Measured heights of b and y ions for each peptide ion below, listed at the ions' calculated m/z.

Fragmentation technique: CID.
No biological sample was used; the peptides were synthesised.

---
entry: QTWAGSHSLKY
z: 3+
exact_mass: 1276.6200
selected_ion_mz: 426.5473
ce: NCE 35
peak_mz: [182.081, 212.134, 230.114, 310.176, 324.179, 367.695, 384.675, 396.206, 416.193, 423.260, 428.191, 431.725, 487.230, 510.292, 524.764, 544.251, 548.780, 575.288, 631.283, 647.351, 734.383, 768.342, 791.405, 855.374, 862.442, 968.458]
intensity: [0.20, 0.04, 0.03, 0.03, 0.08, 0.09, 0.02, 1.00, 0.01, 0.01, 0.01, 0.15, 0.01, 0.12, 0.31, 0.01, 0.27, 0.07, 0.37, 0.01, 0.01, 0.01, 0.01, 0.01, 0.01, 0.01]
annotation: ["y1", "y3 2+", "b2", "y2", "y5 2+", "y6 2+", "b7 2+", "y7 2+", "b3", "y3", "b8 2+", "y8 2+", "b4", "y4", "y9 2+", "b5", "b10 2+", "y10 2+", "b6", "y5", "y6", "b7", "y7", "b8", "y8", "b9"]

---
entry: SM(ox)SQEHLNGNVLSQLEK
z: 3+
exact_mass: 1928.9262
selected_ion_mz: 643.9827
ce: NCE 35
peak_mz: [195.123, 235.075, 259.153, 276.155, 302.669, 322.107, 358.637, 359.211, 389.239, 415.179, 450.165, 472.201, 494.277, 500.711, 517.298, 551.299, 557.733, 579.208, 604.330, 607.267, 607.841, 663.809, 676.370, 707.325, 716.267, 717.414, 771.354, 804.921, 816.483, 829.351, 848.437, 892.418, 930.525, 943.394, 987.547, 1000.415, 1101.590, 1114.458, 1213.527, 1214.674, 1326.611, 1413.643]
intensity: [0.01, 0.07, 0.02, 0.10, 0.01, 0.02, 0.03, 0.14, 0.10, 0.05, 0.04, 0.15, 0.05, 0.11, 0.13, 0.28, 0.36, 0.10, 0.45, 0.62, 0.62, 0.07, 0.10, 0.03, 0.18, 1.00, 0.09, 0.11, 0.26, 0.11, 0.89, 0.08, 0.08, 0.06, 0.10, 0.04, 0.03, 0.09, 0.02, 0.01, 0.01, 0.01]
annotation: ["y3 2+", "b2", "y4 2+", "y2", "y5 2+", "b3", "b6 2+", "y6 2+", "y3", "b7 2+", "b4", "b8 2+", "y9 2+", "b9 2+", "y4", "y10 2+", "b10 2+", "b5", "y5", "b11 2+", "y11 2+", "b12 2+", "y12 2+", "b13 2+", "b6", "y6", "b14 2+", "y14 2+", "y7", "b7", "y15 2+", "b16 2+", "y8", "b8", "y9", "b9", "y10", "b10", "b11", "y11", "b12", "b13"]

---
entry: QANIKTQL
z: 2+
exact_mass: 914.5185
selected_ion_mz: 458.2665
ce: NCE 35
peak_mz: [132.102, 200.103, 245.155, 260.160, 278.166, 301.697, 314.146, 328.690, 358.719, 361.208, 427.230, 489.303, 555.325, 602.387, 656.373, 716.430, 784.431, 787.467]
intensity: [0.03, 0.11, 0.01, 0.04, 0.01, 0.01, 0.04, 0.03, 0.07, 0.16, 0.11, 1.00, 0.02, 0.13, 0.04, 0.29, 0.05, 0.03]
annotation: ["y1", "b2", "y4 2+", "y2", "b5 2+", "y5 2+", "b3", "b6 2+", "y6 2+", "y3", "b4", "y4", "b5", "y5", "b6", "y6", "b7", "y7"]

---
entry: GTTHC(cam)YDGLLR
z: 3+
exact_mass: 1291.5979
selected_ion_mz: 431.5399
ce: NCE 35
peak_mz: [144.605, 159.076, 175.119, 199.095, 201.147, 229.658, 260.124, 279.110, 287.171, 288.203, 360.642, 368.703, 397.183, 401.287, 418.156, 446.666, 448.718, 458.309, 503.208, 517.248, 557.214, 559.750, 567.772, 573.336, 618.296, 720.277, 736.399, 835.304, 892.325, 896.429, 1005.409]
intensity: [0.01, 0.12, 0.06, 0.01, 0.02, 0.04, 0.01, 0.02, 0.06, 0.58, 0.12, 0.04, 0.02, 0.19, 1.00, 0.04, 0.10, 0.93, 0.22, 0.06, 0.03, 0.12, 0.73, 0.41, 0.01, 0.04, 0.02, 0.05, 0.03, 0.01, 0.01]
annotation: ["y2 2+", "b2", "y1", "b4 2+", "y3 2+", "y4 2+", "b3", "b5 2+", "y5 2+", "y2", "b6 2+", "y6 2+", "b4", "y3", "b7 2+", "b8 2+", "y7 2+", "y4", "b9 2+", "y8 2+", "b5", "b10 2+", "y9 2+", "y5", "y10 2+", "b6", "y6", "b7", "b8", "y7", "b9"]

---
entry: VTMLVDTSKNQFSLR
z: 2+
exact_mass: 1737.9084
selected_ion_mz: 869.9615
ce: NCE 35
peak_mz: [288.203, 332.164, 375.235, 445.248, 488.263, 490.270, 522.303, 544.316, 545.284, 598.307, 609.313, 647.841, 650.362, 659.343, 682.848, 704.383, 726.364, 760.391, 764.405, 769.903, 782.906, 820.427, 847.423, 892.500, 975.518, 979.532, 1080.580, 1089.561, 1195.607, 1217.620, 1294.675, 1364.688, 1407.759, 1451.720, 1538.800, 1564.804]
intensity: [0.02, 0.04, 0.09, 0.18, 0.01, 0.01, 0.14, 0.07, 0.02, 0.07, 0.02, 0.10, 0.19, 0.08, 0.03, 0.28, 0.02, 0.11, 0.50, 0.42, 0.02, 0.28, 0.28, 0.28, 0.02, 0.40, 0.69, 0.06, 1.00, 0.07, 0.46, 0.03, 0.08, 0.01, 0.03, 0.04]
annotation: ["y2", "b3", "y3", "b4", "b9 2+", "y8 2+", "y4", "b5", "b10 2+", "y10 2+", "b11 2+", "y11 2+", "y5", "b6", "b12 2+", "y12 2+", "b13 2+", "b7", "y6", "y13 2+", "b14 2+", "y14 2+", "b8", "y7", "b9", "y8", "y9", "b10", "y10", "b11", "y11", "b12", "y12", "b13", "y13", "b14"]

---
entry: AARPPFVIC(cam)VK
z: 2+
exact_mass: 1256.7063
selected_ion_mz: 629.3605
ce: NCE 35
peak_mz: [246.181, 247.148, 299.183, 320.682, 370.216, 383.220, 396.235, 406.212, 426.758, 480.273, 493.288, 506.773, 519.296, 556.308, 558.323, 618.364, 640.357, 739.425, 765.433, 852.509, 862.486, 959.538, 1012.540, 1111.608, 1115.639, 1186.677]
intensity: [0.12, 0.03, 0.34, 0.01, 0.13, 0.01, 0.01, 0.46, 0.24, 0.20, 0.01, 0.50, 0.27, 0.32, 0.12, 0.11, 0.13, 0.66, 0.04, 1.00, 0.04, 0.90, 0.46, 0.59, 0.01, 0.01]
annotation: ["y2", "b5 2+", "b3", "b6 2+", "b7 2+", "y6 2+", "b4", "y3", "b8 2+", "y8 2+", "b5", "b9 2+", "y4", "b10 2+", "y9 2+", "y5", "b6", "b7", "y6", "b8", "y7", "y8", "b9", "b10", "y9", "y10"]

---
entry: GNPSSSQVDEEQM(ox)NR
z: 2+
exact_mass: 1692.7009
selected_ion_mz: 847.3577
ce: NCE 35
peak_mz: [289.162, 356.156, 436.197, 443.188, 469.188, 530.221, 564.256, 658.279, 693.298, 713.299, 757.348, 761.826, 818.847, 822.341, 872.374, 937.368, 1001.417, 1036.436, 1130.460, 1164.495, 1251.527, 1258.518, 1338.559, 1425.591, 1519.597]
intensity: [0.01, 0.01, 0.04, 0.01, 0.01, 0.01, 0.09, 0.05, 0.10, 0.01, 0.12, 1.00, 0.01, 0.13, 0.03, 0.30, 0.04, 0.17, 0.05, 0.07, 0.11, 0.04, 0.07, 0.02, 0.01]
annotation: ["y2", "b4", "y3", "b5", "y7 2+", "b6", "y4", "b7", "y5", "y12 2+", "b8", "y13 2+", "y14 2+", "y6", "b9", "y7", "b10", "y8", "b11", "y9", "y10", "b12", "y11", "y12", "b14"]

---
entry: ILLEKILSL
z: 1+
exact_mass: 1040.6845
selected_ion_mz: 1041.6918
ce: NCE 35
peak_mz: [340.259, 469.302, 573.397, 597.397, 702.440, 710.481, 815.524, 823.565, 910.597, 928.608]
intensity: [0.01, 0.08, 0.06, 0.22, 0.05, 0.71, 0.05, 0.99, 1.00, 0.10]
annotation: ["b3", "b4", "y5", "b5", "y6", "b6", "y7", "b7", "b8", "y8"]

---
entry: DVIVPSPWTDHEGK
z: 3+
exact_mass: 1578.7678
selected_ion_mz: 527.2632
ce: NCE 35
peak_mz: [167.092, 204.134, 215.103, 293.135, 328.187, 333.177, 427.255, 436.698, 470.236, 528.741, 577.267, 585.263, 611.340, 624.306, 626.801, 683.344, 686.310, 688.828, 708.393, 717.338, 732.878, 872.390, 894.472, 969.442, 995.520, 1056.474, 1153.527]
intensity: [0.01, 0.01, 0.07, 0.01, 0.05, 0.01, 0.06, 0.01, 0.02, 0.01, 0.38, 0.01, 0.01, 0.01, 0.26, 1.00, 0.01, 0.01, 0.01, 0.01, 0.01, 0.01, 0.01, 0.01, 0.01, 0.01, 0.01]
annotation: ["y3 2+", "y2", "b2", "y5 2+", "b3", "y3", "b4", "y7 2+", "y4", "y9 2+", "y10 2+", "y5", "b6", "b11 2+", "y11 2+", "y12 2+", "y6", "b12 2+", "b7", "b13 2+", "y13 2+", "y7", "b8", "y8", "b9", "y9", "y10"]

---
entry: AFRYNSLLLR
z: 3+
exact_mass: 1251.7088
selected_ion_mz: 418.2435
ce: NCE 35
peak_mz: [175.119, 188.111, 201.147, 219.113, 257.689, 269.642, 288.203, 301.205, 326.664, 358.227, 370.180, 375.214, 401.287, 426.722, 439.758, 483.264, 514.371, 517.809, 538.277, 539.806, 591.343, 601.403, 652.320, 715.446, 739.352, 852.436, 878.509, 965.520]
intensity: [0.02, 0.01, 0.05, 0.03, 0.05, 0.01, 0.25, 0.02, 0.05, 0.01, 0.16, 0.03, 1.00, 0.13, 0.01, 0.08, 0.17, 0.10, 0.02, 0.01, 0.05, 0.05, 0.05, 0.01, 0.09, 0.03, 0.01, 0.01]
annotation: ["y1", "b3 2+", "y3 2+", "b2", "y4 2+", "b4 2+", "y2", "y5 2+", "b5 2+", "y6 2+", "b6 2+", "b3", "y3", "b7 2+", "y7 2+", "b8 2+", "y4", "y8 2+", "b4", "b9 2+", "y9 2+", "y5", "b5", "y6", "b6", "b7", "y7", "b8"]

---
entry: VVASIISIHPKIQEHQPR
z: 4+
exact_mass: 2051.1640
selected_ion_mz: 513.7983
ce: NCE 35
peak_mz: [175.119, 199.144, 269.148, 270.181, 272.172, 357.213, 378.212, 382.573, 400.230, 454.241, 460.782, 461.593, 470.297, 490.604, 505.968, 537.289, 551.654, 565.993, 566.815, 573.356, 583.381, 629.898, 635.344, 666.332, 670.413, 691.886, 693.927, 735.402, 758.448, 783.497, 791.944, 794.390, 848.486, 892.002, 907.474, 920.556, 927.521]
intensity: [0.01, 0.73, 0.01, 0.11, 0.06, 0.07, 0.03, 0.02, 0.02, 0.05, 0.05, 0.07, 0.11, 0.39, 0.02, 0.02, 0.01, 0.24, 1.00, 0.01, 0.03, 0.01, 0.21, 0.04, 0.01, 0.07, 0.01, 0.35, 0.01, 0.01, 0.27, 0.01, 0.03, 0.02, 0.01, 0.01, 0.01]
annotation: ["y1", "b2", "y4 2+", "b3", "y2", "b4", "y9 3+", "b11 3+", "y3", "y7 2+", "b9 2+", "y11 3+", "b5", "y12 3+", "b14 3+", "y4", "b15 3+", "y14 3+", "y9 2+", "b11 2+", "b6", "b12 2+", "y10 2+", "y5", "b7", "y11 2+", "b13 2+", "y12 2+", "b14 2+", "b8", "y13 2+", "y6", "y14 2+", "y15 2+", "y7", "b9", "y16 2+"]

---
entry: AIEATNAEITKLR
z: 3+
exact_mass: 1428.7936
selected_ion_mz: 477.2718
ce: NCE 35
peak_mz: [175.119, 185.128, 259.176, 288.203, 314.171, 380.240, 385.208, 415.758, 416.298, 472.780, 486.256, 517.346, 523.304, 558.822, 571.806, 600.299, 623.344, 628.348, 630.430, 671.336, 679.886, 759.472, 800.378, 830.509, 944.552]
intensity: [0.01, 0.06, 0.01, 0.01, 0.02, 0.01, 0.01, 0.02, 0.02, 0.01, 0.01, 0.01, 0.03, 0.10, 0.01, 0.01, 1.00, 0.01, 0.01, 0.01, 0.01, 0.01, 0.01, 0.01, 0.01]
annotation: ["y1", "b2", "y4 2+", "y2", "b3", "y6 2+", "b4", "y7 2+", "y3", "y8 2+", "b5", "y4", "y9 2+", "y10 2+", "b11 2+", "b6", "y11 2+", "b12 2+", "y5", "b7", "y12 2+", "y6", "b8", "y7", "y8"]

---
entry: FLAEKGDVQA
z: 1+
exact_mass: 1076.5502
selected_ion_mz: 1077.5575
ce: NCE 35
peak_mz: [317.182, 332.197, 432.209, 461.239, 489.230, 589.334, 617.325, 646.356, 746.368, 761.383, 817.405, 860.451, 930.489, 988.510]
intensity: [0.01, 0.02, 0.01, 0.11, 0.01, 0.08, 0.19, 0.07, 0.11, 0.31, 0.17, 1.00, 0.01, 0.50]
annotation: ["y3", "b3", "y4", "b4", "y5", "b5", "y6", "b6", "y7", "b7", "y8", "b8", "y9", "b9"]

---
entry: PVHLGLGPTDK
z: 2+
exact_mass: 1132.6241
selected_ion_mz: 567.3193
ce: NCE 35
peak_mz: [197.128, 259.134, 262.140, 309.192, 334.187, 344.187, 363.187, 386.229, 436.753, 447.271, 460.240, 469.259, 494.267, 504.293, 517.262, 518.793, 617.377, 630.346, 674.398, 687.367, 771.451, 800.451, 872.499, 937.510, 987.526, 1036.579]
intensity: [0.02, 0.01, 0.02, 0.01, 0.11, 0.01, 0.01, 0.01, 0.01, 0.15, 0.11, 1.00, 0.02, 0.06, 0.18, 0.08, 0.15, 0.08, 0.07, 0.46, 0.01, 0.27, 0.02, 0.21, 0.09, 0.01]
annotation: ["b2", "y5 2+", "y2", "b6 2+", "b3", "y7 2+", "y3", "b8 2+", "b9 2+", "b4", "y4", "y9 2+", "b10 2+", "b5", "y5", "y10 2+", "b6", "y6", "b7", "y7", "b8", "y8", "b9", "y9", "b10", "y10"]